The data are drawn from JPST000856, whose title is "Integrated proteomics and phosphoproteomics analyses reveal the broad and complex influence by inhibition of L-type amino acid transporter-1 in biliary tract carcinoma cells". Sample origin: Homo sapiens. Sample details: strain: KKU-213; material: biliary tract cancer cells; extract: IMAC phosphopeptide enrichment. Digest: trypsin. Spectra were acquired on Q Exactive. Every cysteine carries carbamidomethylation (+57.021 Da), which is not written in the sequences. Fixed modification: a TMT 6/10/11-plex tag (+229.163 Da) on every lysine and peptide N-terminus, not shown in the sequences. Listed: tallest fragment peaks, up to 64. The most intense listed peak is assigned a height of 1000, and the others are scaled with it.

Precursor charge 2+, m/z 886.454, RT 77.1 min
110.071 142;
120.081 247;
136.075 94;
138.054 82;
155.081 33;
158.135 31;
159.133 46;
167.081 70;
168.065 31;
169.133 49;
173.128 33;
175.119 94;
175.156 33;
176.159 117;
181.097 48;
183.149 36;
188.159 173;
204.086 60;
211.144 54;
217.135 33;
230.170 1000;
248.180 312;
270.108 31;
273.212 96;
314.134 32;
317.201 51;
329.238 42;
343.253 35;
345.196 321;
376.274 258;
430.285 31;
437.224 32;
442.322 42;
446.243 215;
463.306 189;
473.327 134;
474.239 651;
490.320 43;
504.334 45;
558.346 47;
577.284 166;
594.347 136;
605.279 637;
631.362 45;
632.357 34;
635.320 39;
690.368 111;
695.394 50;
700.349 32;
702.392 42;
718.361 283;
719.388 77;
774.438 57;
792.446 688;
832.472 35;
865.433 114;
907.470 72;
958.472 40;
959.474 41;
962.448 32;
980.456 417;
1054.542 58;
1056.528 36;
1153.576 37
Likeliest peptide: DEMIFDPTMSK (99%)
Modified residues: only the fixed ones | Theoretical neutral mass: 1770.8938 Da | Matched intensity: 69% | From protein: Eukaryotic translation initiation factor 2 subunit 2 (EIF2S2, P20042) | Position in protein: 4-14 | Protein's organism: Homo sapiens | Specificity: one end was not made by the enzyme
What each peak is: y1 = 376.274, y2 = 463.306, y3 = 594.347, y4 = 695.394, y5 = 792.446, y6 = 907.470, y7 = 1054.542, b1 = 345.196, b2 = 474.239, b3 = 605.279, b4 = 718.361, b5 = 865.433, b6 = 980.456, y5-H2O = 774.438, b4-H2O = 700.349, b6-H2O = 962.448, a1 = 317.201, a2 = 446.243, a3 = 577.284, a4 = 690.368, internal-DPT = 314.134, F immonium = 120.081, intact tag = 230.170